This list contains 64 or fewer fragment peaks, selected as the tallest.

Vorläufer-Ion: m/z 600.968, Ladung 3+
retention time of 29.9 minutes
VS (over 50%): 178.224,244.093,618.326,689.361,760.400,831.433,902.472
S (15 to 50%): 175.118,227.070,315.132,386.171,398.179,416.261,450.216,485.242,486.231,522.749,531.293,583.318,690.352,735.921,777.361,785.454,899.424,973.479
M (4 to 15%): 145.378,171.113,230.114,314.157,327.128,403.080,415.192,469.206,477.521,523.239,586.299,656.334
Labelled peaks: 175.118 [y1], 416.261 [y4], 531.293 [y5], 618.326 [y6], 689.361 [y7], 760.400 [y8], 831.433 [y9], 902.472 [y10], 244.093 [b2], 315.132 [b3], 386.171 [b4], 485.242 [b5], 899.424 [b10], 227.070 [b2-NH3], 171.113 [int. AV], 230.114 [int. AAS]
Likeliest peptide: DQAAVAASNAAAAASDAAVR - 0.99
Chemical formula: C72H121N25O29
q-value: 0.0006
Residues whose order the peaks leave open: D1-Q2, A6-A10, A17-V19

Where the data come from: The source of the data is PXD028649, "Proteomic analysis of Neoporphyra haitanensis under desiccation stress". In terms of species, the sample is from Pyropia haitanensis. Sample details: material: thalli; treatment: hydrated (control). Proteolytic enzyme: trypsin. Instrument and fragmentation method: Orbitrap Fusion Lumos, HCD.